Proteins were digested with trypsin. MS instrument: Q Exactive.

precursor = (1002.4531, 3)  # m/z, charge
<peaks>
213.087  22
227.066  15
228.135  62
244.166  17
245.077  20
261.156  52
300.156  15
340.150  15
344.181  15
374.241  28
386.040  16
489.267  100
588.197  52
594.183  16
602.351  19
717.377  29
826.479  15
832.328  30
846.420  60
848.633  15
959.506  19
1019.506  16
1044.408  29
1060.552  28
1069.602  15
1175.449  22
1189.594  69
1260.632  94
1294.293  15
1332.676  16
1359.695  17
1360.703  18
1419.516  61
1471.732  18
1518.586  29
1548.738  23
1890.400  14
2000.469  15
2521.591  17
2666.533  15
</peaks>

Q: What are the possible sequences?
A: FM(ox)HPESSPDMEDVQVAETIEDIDLNK (prob. 0.99)

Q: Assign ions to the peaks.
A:
  213.087 int PD
  227.066 int ED-18
  228.135 int VQ
  245.077 int ED
  261.156 y2
  300.156 int VAE
  344.181 int ETI
  374.241 y3
  489.267 y4
  588.197 int PDMED
  602.351 y5
  717.377 y6
  832.328 b7
  846.420 y7
  959.506 y8
  1044.408 b9
  1060.552 y9
  1175.449 b10
  1189.594 y10
  1260.632 y11
  1359.695 y12
  1360.703 y12 13C
  1419.516 b12
  1518.586 b13

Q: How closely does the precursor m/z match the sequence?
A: Since the calculated m/z is 1002.4512, the error works out to +1.9 ppm.